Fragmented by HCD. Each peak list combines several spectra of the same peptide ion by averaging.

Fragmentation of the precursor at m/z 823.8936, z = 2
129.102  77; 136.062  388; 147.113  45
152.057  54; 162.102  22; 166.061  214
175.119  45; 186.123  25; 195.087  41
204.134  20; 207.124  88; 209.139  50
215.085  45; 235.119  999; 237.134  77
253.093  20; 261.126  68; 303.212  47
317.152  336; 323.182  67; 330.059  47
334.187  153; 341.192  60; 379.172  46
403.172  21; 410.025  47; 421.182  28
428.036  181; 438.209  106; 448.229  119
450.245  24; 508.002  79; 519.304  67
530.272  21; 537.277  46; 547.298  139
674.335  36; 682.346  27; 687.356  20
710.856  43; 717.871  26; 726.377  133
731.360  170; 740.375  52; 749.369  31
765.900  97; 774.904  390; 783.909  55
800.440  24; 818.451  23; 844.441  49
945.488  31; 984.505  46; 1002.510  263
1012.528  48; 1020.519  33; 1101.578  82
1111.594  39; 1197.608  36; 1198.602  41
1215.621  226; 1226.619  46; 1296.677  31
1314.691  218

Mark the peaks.
mz,ion
235.119,b2
774.904,precursor-H3PO4++
334.187,b3
547.298,b5
448.229,b4
207.124,a2
129.102,y1-H2O
519.304,a5
1012.528,b10
1226.619,b12
147.113,y1
1111.594,b11
186.123,y2-H2O
800.440,b8-H2O
450.245,int HVNV
818.451,b8
530.272,b5-NH3
687.356,b7-H2O
204.134,y2

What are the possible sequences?
PHVNVGTIGHVDH(ph)GK
Confidence: 99%
Other possibilities: n/a

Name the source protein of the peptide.
Elongation factor Tu 2 (tufB, P0CE48), residues 11 to 25 (not unique: other genes encoding it, 1).

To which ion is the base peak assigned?
m/z: 235.119 | Ion: b2 | Description: the first 2 residues (PH), charge 1+

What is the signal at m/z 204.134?
Assignment for m/z 204.134: y2, i.e. the last 2 residues (GK), charge 1+.

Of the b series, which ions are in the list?
b2, b3, b4, b5, b8, b10, b11 and b12.